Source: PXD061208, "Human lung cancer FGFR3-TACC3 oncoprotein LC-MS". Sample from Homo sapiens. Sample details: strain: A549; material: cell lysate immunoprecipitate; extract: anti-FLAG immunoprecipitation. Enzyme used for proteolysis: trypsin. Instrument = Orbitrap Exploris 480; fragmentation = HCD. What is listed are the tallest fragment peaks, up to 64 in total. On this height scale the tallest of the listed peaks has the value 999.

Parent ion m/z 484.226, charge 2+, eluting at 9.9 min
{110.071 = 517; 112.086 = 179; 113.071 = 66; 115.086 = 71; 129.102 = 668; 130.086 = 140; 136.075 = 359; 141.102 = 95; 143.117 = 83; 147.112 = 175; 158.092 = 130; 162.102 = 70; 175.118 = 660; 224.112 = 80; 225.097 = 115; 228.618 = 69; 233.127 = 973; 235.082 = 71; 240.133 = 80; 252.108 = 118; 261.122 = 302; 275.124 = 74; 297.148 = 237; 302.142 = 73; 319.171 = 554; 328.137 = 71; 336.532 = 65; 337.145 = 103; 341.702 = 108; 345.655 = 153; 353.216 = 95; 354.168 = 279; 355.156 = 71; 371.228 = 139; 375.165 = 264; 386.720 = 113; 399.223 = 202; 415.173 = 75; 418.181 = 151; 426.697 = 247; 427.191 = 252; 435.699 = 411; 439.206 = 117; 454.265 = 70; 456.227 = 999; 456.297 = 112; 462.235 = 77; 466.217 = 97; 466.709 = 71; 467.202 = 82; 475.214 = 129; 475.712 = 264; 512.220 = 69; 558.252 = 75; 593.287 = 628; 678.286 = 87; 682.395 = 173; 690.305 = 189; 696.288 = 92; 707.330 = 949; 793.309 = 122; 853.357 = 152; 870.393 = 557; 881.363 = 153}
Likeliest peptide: PYNHHGSR, 0.99
Modifications: none
Elemental formula: C41H58N16O12
Calculated mass: 966.4420 Da
Bonds covered: 6 of 7
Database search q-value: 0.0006
Peptide ends: one end was not made by the enzyme
Annotated peaks: y4+ 456.23, a2+ 233.13, y6+ 707.33, y1+ 175.12, y5+ 593.29, y7+ 870.39, y3+ 319.17, imm H 110.07, y7++ 435.70, imm Y 136.08, b2+ 261.12, y6++ 354.17, b3+ 375.17, p-NH3++ 475.71, y7-NH3++ 427.19, y7-H2O++ 426.70, y5++ 297.15, y6-NH3+ 690.31, imm R-NH3 112.09, y6-NH3++ 345.66, y1-NH3+ 158.09, internal NH 252.11, y4-NH3+ 439.21, internal NH-CO 224.11, internal YNH 415.17, internal HH 275.12, y3-NH3+ 302.14, b4+ 512.22, y4++ 228.62